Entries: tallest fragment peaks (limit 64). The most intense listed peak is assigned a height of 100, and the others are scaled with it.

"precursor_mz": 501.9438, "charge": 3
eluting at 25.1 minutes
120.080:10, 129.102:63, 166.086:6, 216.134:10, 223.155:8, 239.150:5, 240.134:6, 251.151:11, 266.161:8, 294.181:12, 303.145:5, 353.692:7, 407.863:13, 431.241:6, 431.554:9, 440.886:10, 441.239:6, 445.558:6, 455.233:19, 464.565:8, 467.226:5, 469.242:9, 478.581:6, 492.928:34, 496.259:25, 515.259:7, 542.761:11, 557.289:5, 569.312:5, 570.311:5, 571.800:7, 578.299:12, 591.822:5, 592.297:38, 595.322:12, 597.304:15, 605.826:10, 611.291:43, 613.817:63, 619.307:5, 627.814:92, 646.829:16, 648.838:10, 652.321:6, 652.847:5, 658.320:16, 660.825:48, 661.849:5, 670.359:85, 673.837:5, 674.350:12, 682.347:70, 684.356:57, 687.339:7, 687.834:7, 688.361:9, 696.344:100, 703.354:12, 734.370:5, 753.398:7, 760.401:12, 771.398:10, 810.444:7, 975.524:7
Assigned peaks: y1 = 166.086, y2 = 294.181, y3 = 431.241, y6 = 760.401, y8 = 975.524, y11²⁺ = 652.847, y12²⁺ = 688.361, b11²⁺ = 605.826, F immonium = 120.080
Ranking: {"KADTISKSELHKF": "90%"}
Theoretical neutral mass: 1502.8093 Da
Share of listed intensity explained: 7%
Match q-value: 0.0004
Protein match: Septin-8 (SEPTIN8, Q92599)
Protein positions: 187-199
Neutral mass: 1502.810 Da

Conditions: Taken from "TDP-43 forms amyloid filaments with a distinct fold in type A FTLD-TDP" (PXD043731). Sample from Homo sapiens. Proteolytic enzyme: chymotrypsin. Mass spectrometer Orbitrap Eclipse, fragmentation HCD.